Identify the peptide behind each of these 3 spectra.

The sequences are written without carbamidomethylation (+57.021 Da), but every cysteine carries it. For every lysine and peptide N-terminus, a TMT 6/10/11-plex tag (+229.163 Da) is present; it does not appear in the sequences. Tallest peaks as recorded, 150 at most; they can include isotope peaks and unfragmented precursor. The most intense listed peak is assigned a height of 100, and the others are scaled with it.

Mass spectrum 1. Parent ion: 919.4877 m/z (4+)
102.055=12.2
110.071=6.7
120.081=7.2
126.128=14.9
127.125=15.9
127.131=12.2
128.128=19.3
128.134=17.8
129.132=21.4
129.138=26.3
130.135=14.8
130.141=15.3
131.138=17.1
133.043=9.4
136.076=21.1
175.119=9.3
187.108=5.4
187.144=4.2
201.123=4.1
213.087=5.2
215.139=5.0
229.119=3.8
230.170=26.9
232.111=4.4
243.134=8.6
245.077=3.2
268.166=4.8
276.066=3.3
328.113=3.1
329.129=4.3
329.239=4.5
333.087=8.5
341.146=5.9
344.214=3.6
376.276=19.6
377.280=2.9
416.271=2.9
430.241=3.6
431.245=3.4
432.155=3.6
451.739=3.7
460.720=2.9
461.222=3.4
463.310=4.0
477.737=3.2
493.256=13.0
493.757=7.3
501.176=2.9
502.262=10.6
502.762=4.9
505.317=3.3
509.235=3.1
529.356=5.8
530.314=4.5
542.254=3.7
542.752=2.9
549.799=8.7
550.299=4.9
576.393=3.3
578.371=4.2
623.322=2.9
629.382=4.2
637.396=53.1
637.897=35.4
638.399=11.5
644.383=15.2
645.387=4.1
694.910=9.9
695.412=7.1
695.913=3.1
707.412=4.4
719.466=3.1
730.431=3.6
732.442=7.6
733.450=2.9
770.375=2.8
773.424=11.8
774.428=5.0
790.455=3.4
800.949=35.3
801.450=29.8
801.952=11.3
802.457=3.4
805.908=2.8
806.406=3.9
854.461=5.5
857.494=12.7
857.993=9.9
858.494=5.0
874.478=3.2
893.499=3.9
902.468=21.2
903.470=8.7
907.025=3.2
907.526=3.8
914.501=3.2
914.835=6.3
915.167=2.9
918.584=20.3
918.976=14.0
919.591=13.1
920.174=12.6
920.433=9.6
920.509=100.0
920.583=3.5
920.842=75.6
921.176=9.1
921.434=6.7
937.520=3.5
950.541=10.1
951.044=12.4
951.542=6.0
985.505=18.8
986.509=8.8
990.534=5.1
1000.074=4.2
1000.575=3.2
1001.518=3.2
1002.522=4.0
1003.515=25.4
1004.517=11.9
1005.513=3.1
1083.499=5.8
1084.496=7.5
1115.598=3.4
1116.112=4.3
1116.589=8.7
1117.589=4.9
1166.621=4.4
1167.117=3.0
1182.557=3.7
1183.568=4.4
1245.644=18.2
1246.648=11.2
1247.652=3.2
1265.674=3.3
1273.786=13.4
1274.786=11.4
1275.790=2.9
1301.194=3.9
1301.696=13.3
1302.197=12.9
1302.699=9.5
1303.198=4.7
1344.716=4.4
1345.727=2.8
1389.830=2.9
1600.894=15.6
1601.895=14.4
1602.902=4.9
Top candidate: VSIDEETLEVGDCVSVIPDDPSKPLYLAR
Reliability: high
Matched intensity: 60%
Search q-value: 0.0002
Order taken from the database: G11-C13, P18-D19, P21-K23, P24-A28
Annotated peaks: 102.06 -> imm(E); 126.13 -> tag reporter; 127.13 -> tag reporter; 127.13 -> tag reporter; 128.13 -> tag reporter; 128.13 -> tag reporter; 129.13 -> tag reporter; 129.14 -> tag reporter; 130.14 -> tag reporter; 130.14 -> tag reporter; 131.14 -> tag reporter; 133.04 -> imm(C(cam)); 136.08 -> imm(Y); 175.12 -> y1; 187.11 -> int VS; 187.14 -> int TL-CO; 201.12 -> int SI; 213.09 -> int PD; 215.14 -> int TL; 229.12 -> int ID; 230.17 -> intact tag; 243.13 -> int LE; 245.08 -> int DE; 276.07 -> int DC; 328.11 -> int PDD; 329.24 -> b1; 333.09 -> int GDC; 416.27 -> b2; 432.16 -> int VGDC; 529.36 -> b3; 637.40 -> y9^2+; 637.90 -> y9^2+ 13C; 638.40 -> y9^2+ 13C2; 644.38 -> b4; 645.39 -> b4 13C; 694.91 -> y10^2+; 695.41 -> y10^2+ 13C; 695.91 -> y10^2+ 13C2; 732.44 -> y6; 733.45 -> y6 13C; 773.42 -> b5; 774.43 -> b5 13C; 800.95 -> y12^2+; 801.45 -> y12^2+ 13C; 801.95 -> y12^2+ 13C2; 802.46 -> y12^2+ 13C3; 857.49 -> y13^2+; 857.99 -> y13^2+ 13C; 858.49 -> y13^2+ 13C2; 874.48 -> a6; 902.47 -> b6; 903.47 -> b6 13C; 907.03 -> y14^2+; 907.53 -> y14^2+ 13C; 950.54 -> y15^2+; 951.04 -> y15^2+ 13C; 951.54 -> y15^2+ 13C2; 985.51 -> b7-H2O; 986.51 -> b7-H2O 13C; 1000.07 -> y16^2+; 1000.58 -> y16^2+ 13C; 1003.52 -> b7; 1004.52 -> b7 13C; 1005.51 -> b7 13C2; 1116.59 -> b8; 1117.59 -> b8 13C; 1245.64 -> b9; 1246.65 -> b9 13C; 1247.65 -> b9 13C2; 1273.79 -> y9; 1274.79 -> y9 13C; 1275.79 -> y9 13C2; 1344.72 -> b10; 1345.73 -> b10 13C; 1600.89 -> y12; 1601.90 -> y12 13C; 1602.90 -> y12 13C2

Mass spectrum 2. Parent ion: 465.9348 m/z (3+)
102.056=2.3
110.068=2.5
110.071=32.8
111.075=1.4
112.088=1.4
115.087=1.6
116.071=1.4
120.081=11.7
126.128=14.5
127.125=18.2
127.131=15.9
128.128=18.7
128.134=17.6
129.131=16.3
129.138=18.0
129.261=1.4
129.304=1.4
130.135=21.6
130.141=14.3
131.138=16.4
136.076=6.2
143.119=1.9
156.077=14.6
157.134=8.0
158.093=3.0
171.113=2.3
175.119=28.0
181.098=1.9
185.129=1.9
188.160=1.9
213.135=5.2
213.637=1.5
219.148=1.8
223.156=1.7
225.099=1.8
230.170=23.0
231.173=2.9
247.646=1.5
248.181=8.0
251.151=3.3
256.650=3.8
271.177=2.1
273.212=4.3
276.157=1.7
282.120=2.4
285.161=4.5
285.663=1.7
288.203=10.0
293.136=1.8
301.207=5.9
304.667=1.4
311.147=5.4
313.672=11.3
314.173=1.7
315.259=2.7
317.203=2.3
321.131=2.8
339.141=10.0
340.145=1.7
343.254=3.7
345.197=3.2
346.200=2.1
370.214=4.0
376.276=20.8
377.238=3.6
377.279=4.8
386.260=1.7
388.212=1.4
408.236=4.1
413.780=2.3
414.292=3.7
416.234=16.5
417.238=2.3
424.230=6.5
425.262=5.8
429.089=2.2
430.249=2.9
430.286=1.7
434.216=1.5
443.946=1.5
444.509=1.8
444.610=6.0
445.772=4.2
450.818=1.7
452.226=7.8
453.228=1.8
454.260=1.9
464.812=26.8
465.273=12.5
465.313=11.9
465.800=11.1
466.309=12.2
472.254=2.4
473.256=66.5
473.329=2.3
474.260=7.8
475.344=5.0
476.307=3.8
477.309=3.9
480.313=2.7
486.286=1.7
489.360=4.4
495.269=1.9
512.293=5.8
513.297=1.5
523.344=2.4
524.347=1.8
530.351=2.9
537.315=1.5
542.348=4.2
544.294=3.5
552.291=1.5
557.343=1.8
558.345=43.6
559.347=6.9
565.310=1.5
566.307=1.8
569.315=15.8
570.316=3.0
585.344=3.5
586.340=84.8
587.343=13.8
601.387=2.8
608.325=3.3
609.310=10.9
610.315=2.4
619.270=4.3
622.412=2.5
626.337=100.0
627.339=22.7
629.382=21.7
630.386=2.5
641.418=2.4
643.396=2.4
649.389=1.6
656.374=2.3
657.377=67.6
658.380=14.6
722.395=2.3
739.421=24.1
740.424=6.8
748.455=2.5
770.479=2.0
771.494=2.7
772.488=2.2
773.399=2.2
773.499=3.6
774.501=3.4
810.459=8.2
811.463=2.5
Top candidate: ADGLALGGSHLR
Reliability: high
Matched intensity: 74%
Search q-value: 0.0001
Order taken from the database: none
Annotated peaks: 110.07 -> imm(H); 111.08 -> imm(H) 13C; 112.09 -> imm(R-NH3); 126.13 -> tag reporter; 127.13 -> tag reporter; 127.13 -> tag reporter; 128.13 -> tag reporter; 128.13 -> tag reporter; 129.13 -> tag reporter; 129.14 -> tag reporter; 130.14 -> tag reporter; 130.14 -> tag reporter; 131.14 -> tag reporter; 143.12 -> int GL-CO; 157.13 -> int LA-CO; 158.09 -> y1-NH3; 171.11 -> int GL; 175.12 -> y1; 185.13 -> int LA; 213.14 -> y3^2+; 213.64 -> y3^2+ 13C; 223.16 -> int HL-CO; 225.10 -> int SH; 230.17 -> intact tag; 231.17 -> intact tag 13C; 247.65 -> y4-H2O^2+; 251.15 -> int HL; 256.65 -> y4^2+; 271.18 -> y2-NH3; 273.21 -> a1; 276.16 -> y5-H2O^2+; 282.12 -> int GSH; 285.16 -> y5^2+; 285.66 -> y5^2+ 13C; 288.20 -> y2; 301.21 -> b1; 304.67 -> y6-H2O^2+; 313.67 -> y6^2+; 314.17 -> y6^2+ 13C; 339.14 -> int GGSH; 340.15 -> int GGSH 13C; 370.21 -> y7^2+; 408.24 -> y3-NH3; 416.23 -> b2; 417.24 -> b2 13C; 425.26 -> y3; 473.26 -> b3; 474.26 -> b3 13C; 495.27 -> y4-NH3; 512.29 -> y4; 513.30 -> y4 13C; 552.29 -> y5-NH3; 558.35 -> a4; 559.35 -> a4 13C; 569.32 -> y5; 570.32 -> y5 13C; 586.34 -> b4; 587.34 -> b4 13C; 608.33 -> y6-H2O; 609.31 -> y6-NH3; 610.32 -> y6-NH3 13C; 626.34 -> y6; 627.34 -> y6 13C; 629.38 -> a5; 630.39 -> a5 13C; 657.38 -> b5; 658.38 -> b5 13C; 722.40 -> y7-NH3; 739.42 -> y7; 740.42 -> y7 13C; 810.46 -> y8; 811.46 -> y8 13C

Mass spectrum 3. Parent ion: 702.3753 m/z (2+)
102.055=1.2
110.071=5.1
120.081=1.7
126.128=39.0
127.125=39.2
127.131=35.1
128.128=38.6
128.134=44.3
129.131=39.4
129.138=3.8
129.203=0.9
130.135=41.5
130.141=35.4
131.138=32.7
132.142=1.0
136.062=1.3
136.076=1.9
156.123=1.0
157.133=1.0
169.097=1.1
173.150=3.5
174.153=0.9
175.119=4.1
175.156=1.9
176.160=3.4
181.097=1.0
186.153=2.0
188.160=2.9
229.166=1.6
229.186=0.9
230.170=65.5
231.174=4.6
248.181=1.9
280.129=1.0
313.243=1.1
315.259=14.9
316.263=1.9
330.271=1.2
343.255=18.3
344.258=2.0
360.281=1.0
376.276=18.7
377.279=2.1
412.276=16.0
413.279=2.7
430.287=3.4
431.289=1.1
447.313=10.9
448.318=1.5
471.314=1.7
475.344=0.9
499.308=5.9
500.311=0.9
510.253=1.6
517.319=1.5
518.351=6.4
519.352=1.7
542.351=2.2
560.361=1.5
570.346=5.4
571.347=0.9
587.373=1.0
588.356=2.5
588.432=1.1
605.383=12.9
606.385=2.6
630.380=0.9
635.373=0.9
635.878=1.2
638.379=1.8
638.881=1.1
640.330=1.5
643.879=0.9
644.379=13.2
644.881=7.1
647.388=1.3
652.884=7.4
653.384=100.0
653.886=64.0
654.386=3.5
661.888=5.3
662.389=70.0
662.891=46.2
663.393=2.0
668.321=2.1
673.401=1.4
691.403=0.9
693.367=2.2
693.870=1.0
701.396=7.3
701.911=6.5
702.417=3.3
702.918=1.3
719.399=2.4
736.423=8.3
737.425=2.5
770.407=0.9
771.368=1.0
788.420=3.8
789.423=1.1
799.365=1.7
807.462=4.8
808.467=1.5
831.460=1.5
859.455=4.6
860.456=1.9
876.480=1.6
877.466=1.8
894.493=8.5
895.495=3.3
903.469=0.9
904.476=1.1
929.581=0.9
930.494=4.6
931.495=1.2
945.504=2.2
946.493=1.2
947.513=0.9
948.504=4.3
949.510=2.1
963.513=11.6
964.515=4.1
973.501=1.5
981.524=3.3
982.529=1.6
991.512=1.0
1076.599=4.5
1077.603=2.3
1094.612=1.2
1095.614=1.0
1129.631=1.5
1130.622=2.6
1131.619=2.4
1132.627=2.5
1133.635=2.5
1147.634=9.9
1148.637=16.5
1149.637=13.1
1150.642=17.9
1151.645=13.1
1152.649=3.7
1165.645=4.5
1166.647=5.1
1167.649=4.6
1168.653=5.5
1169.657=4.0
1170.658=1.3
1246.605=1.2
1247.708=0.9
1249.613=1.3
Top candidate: LS[Phospho]SAMSAAK
Reliability: high
Matched intensity: 68%
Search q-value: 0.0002
Order taken from the database: none
Annotated peaks: 126.13 -> tag reporter; 127.13 -> tag reporter; 127.13 -> tag reporter; 128.13 -> tag reporter; 128.13 -> tag reporter; 129.13 -> tag reporter; 129.14 -> tag reporter; 130.14 -> tag reporter; 130.14 -> tag reporter; 131.14 -> tag reporter; 132.14 -> tag reporter 13C; 230.17 -> intact tag; 231.17 -> intact tag 13C; 315.26 -> a1; 316.26 -> a1 13C; 343.26 -> b1; 344.26 -> b1 13C; 376.28 -> y1; 377.28 -> y1 13C; 412.28 -> b2-H3PO4; 413.28 -> b2-H3PO4 13C; 430.29 -> y2-NH3; 431.29 -> y2-NH3 13C; 447.31 -> y2; 448.32 -> y2 13C; 499.31 -> b3-H3PO4; 500.31 -> b3-H3PO4 13C; 510.25 -> b2; 518.35 -> y3; 519.35 -> y3 13C; 570.35 -> b4-H3PO4; 571.35 -> b4-H3PO4 13C; 587.37 -> y4-H2O; 588.36 -> y4-NH3; 605.38 -> y4; 606.39 -> y4 13C; 640.33 -> a4; 653.38 -> prec-H3PO4^2+; 653.89 -> prec-H3PO4^2+ 13C; 654.39 -> prec-H3PO4^2+ 13C2; 668.32 -> b4; 693.37 -> prec-H2O^2+; 693.87 -> prec-H2O^2+ 13C; 719.40 -> y5-NH3; 736.42 -> y5; 737.43 -> y5 13C; 771.37 -> a5; 788.42 -> b6-H3PO4; 789.42 -> b6-H3PO4 13C; 799.37 -> b5; 807.46 -> y6; 808.47 -> y6 13C; 859.46 -> b7-H3PO4; 860.46 -> b7-H3PO4 13C; 876.48 -> y7-H2O; 877.47 -> y7-NH3; 894.49 -> y7; 895.50 -> y7 13C; 930.49 -> b8-H3PO4; 931.50 -> b8-H3PO4 13C; 963.51 -> y8-H3PO4; 964.52 -> y8-H3PO4 13C

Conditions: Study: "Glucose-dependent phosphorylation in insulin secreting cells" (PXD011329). The sample comes from Rattus norvegicus. The proteins underwent trypsin digestion. Instrument: LTQ Orbitrap Elite.